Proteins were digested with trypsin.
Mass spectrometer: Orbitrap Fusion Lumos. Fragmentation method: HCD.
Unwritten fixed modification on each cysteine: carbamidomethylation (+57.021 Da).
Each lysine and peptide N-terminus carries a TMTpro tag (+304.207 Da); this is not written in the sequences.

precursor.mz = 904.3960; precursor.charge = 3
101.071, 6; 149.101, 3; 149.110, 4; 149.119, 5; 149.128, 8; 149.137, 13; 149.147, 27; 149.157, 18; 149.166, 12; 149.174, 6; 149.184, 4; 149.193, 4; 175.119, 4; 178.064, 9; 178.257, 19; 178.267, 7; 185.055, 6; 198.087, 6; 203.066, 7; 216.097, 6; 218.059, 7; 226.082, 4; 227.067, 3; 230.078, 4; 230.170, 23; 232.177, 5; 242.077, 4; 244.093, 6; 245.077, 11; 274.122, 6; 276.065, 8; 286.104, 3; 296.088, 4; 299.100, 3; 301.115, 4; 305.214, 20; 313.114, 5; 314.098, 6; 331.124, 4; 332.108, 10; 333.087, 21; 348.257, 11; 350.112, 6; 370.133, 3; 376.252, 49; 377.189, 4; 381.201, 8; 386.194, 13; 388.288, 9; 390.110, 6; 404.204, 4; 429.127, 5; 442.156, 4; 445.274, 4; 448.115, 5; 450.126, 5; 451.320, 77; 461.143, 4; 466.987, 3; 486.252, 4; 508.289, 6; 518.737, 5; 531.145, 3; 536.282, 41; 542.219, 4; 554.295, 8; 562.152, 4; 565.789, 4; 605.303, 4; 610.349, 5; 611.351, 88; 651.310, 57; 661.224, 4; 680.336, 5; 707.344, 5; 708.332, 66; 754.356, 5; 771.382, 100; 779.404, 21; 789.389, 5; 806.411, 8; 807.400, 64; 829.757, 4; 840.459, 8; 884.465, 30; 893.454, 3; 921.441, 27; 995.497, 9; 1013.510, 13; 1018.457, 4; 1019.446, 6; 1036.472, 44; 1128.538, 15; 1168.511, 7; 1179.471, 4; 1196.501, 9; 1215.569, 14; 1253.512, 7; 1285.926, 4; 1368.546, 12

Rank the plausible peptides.
ACN[+0.9840]GVNDCGDQSDELCCK, probability 99%

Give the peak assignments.
101.071: Q immonium, 185.055: internal-SD-H2O, 198.087: internal-QS-H2O, 203.066: internal-SD, 216.097: internal-QS, 218.059: internal-CG, 227.067: internal-DE-H2O, 230.078: internal-ND, 244.093: internal-DQ, 245.077: internal-DE, 274.122: internal-LC, 276.065: internal-CN[+0.9840], 301.115: internal-GDQ, 305.214: tag ion, 313.114: internal-DQS-H2O, 314.098: internal-SDE-H2O, 331.124: internal-DQS, 332.108: internal-SDE, 333.087: internal-CN[+0.9840]G, 348.257: a1, 376.252: b1, 386.194: y3²⁺, 390.110: internal-NDC, 448.115: internal-DCGD, 451.320: y1, 461.143: internal-CGDQ, 508.289: a2, 536.282: b2, 611.351: y2, 651.310: b3, 680.336: a4, 708.332: b4, 754.356: y3-NH3, 771.382: y3, 779.404: a5, 789.389: b5-H2O, 807.400: b5, 884.465: y4, 893.454: a6, 921.441: b6, 995.497: y5-H2O, 1013.510: y5, 1018.457: b7-H2O, 1019.446: b7-NH3, 1036.472: b7, 1128.538: y6, 1168.511: a8, 1179.471: b8-NH3, 1196.501: b8, 1215.569: y7, 1253.512: b9, 1368.546: b10